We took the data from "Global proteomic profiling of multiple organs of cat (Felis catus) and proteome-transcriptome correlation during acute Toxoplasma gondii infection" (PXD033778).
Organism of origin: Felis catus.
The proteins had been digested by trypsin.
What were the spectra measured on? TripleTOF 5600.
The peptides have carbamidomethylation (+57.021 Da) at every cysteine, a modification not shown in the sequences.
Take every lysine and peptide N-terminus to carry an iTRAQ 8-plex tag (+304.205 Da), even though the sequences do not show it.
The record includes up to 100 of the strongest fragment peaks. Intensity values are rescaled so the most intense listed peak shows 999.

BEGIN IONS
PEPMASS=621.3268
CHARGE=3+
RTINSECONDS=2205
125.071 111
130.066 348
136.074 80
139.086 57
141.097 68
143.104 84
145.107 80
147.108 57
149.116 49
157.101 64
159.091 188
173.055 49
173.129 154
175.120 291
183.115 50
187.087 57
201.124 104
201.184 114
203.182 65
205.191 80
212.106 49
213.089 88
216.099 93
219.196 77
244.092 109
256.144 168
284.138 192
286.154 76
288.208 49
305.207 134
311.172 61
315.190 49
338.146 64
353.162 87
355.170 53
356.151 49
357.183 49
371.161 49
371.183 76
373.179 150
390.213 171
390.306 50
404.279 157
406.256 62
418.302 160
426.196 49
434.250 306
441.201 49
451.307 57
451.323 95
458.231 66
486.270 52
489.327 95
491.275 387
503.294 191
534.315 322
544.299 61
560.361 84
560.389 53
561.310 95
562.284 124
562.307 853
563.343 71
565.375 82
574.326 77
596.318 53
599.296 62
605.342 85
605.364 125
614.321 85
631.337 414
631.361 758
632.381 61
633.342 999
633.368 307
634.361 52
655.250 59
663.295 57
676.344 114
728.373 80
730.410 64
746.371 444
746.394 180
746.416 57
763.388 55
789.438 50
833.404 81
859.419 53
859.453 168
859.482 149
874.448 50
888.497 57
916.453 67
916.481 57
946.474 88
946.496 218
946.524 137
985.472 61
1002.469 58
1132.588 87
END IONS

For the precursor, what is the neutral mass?
1860.959 Da = 3 × (m/z − 1.00728).

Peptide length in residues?
The peptide has 15 residues.

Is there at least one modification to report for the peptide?
Nope.

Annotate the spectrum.
175.120	y1 +R
390.213	y3 +SQ
503.294	y4 +L
574.326	y5 +A
631.361	y6 +G
746.371	y7 +D
859.453	y8 +L
946.496	y9 +S
1132.588	y10 +W
434.250	b1 +E
491.275	b2 +G
562.307	b3 +A
633.342	b4 +A
730.410	b5 +P
916.481	b6 +W
286.154	y2-NH3
373.179	y3-NH3
486.270	y4-NH3
614.321	y6-NH3
728.373	y7-H2O
544.299	b3-H2O
406.256	a1
534.315	a3
173.055	internal-DG
173.129	internal-SL-CO
201.124	internal-SL
216.099	internal-SQ
244.092	internal-DGA
256.144	internal-PW-CO
284.138	internal-PW
159.091	Imm-W

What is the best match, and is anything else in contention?
EGAAPWSLDGALSQR
Certainty: 99%

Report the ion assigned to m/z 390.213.
The m/z 390.213 peak is y3, meaning the last 3 residues (SQR), charge 1+.